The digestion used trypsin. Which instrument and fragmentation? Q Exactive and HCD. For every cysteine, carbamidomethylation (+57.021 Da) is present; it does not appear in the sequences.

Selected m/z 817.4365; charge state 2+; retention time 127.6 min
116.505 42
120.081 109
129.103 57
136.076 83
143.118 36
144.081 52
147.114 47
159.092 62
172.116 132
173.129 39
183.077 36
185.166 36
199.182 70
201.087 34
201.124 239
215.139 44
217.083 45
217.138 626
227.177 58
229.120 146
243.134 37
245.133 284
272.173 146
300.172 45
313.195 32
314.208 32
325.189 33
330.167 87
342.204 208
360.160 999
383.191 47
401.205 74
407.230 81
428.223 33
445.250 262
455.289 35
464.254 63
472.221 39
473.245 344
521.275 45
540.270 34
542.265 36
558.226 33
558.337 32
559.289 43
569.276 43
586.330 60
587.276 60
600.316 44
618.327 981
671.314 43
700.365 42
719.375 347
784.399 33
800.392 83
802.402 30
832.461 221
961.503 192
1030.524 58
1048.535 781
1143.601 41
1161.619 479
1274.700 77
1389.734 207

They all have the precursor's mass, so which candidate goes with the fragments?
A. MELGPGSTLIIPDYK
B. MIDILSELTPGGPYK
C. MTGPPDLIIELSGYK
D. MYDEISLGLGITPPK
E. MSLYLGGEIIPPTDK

(B)
Matched ions (b and y): 1 for A, 17 for B, 1 for C, 1 for D and 1 for E.

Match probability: 0.99
Fragment ions: 360.16 b3+, 618.33 y6+, 1048.54 y10+, 217.14 a2+, 1161.62 y11+, 719.38 y7+, 473.25 b4+, 245.13 b2+, 445.25 a4+, 201.12 internal-LS, 832.46 y8+, 342.20 internal-IDI, 1389.73 y13+, 961.50 y9+, 229.12 internal-ID, 330.17 internal-LSE, 136.08 Imm-Y, 407.23 y3+, 1274.70 y12+, 199.18 internal-IL-CO, 464.25 y4+, 586.33 b5+, 227.18 internal-IL, 1030.52 y10-H2O+, 129.10 y1-H2O+, 147.11 y1+, 217.08 internal-SE, 521.28 y5+, 215.14 internal-LT, 1143.60 y11-H2O+, 472.22 internal-PGGPY, 173.13 internal-LS-CO, 243.13 internal-EL, 455.29 internal-IDIL, 784.40 b7-H2O+, 314.21 internal-ILS, 558.34 a5+, 802.40 b7+